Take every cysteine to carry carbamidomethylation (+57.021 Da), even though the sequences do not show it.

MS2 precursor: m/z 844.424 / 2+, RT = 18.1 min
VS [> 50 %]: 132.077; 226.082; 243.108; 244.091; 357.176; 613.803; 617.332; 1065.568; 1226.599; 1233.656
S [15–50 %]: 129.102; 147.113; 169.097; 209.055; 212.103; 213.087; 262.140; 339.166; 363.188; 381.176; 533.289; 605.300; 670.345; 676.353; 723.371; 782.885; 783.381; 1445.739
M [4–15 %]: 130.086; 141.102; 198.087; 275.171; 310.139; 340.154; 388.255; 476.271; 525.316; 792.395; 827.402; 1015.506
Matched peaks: [(147.113, "y1 +K"), (275.171, "y2 +Q"), (388.255, "y3 +I"), (525.316, "y4 +H"), (1065.568, "y9"), (533.289, "y9(2+)"), (1233.656, "y11 +PA"), (617.332, "y11(2+)"), (1445.739, "y13 +PD"), (723.371, "y13(2+)"), (243.108, "b2 +NQ"), (129.102, "y1-18"), (130.086, "y1-17"), (226.082, "b2-17"), (141.102, "internal PA-28"), (169.097, "internal PA"), (213.087, "internal PD"), (244.091, "internal EN"), (310.139, "internal PDP"), (339.166, "internal ENL-18"), (357.176, "internal ENL"), (381.176, "internal PDPA")]
Matches:
* NQPDPAPSENLHIQK (prob. 99%)
Modifications: none; Backbone bonds with an ion: 7 of 14; Observed mass: 1686.833 Da; Order taken from the database: N1-Q2, P3-D4, P5-A6, P7-L11

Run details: The sample originates from Arabidopsis thaliana. The sample: material: anthers; time: flower stage 12-15; genotype: QQS overexpression (35S:QQS-Flag); extract: anti-FLAG immunoprecipitation. Protein cleavage by trypsin. Data were collected with HCD fragmentation on LTQ.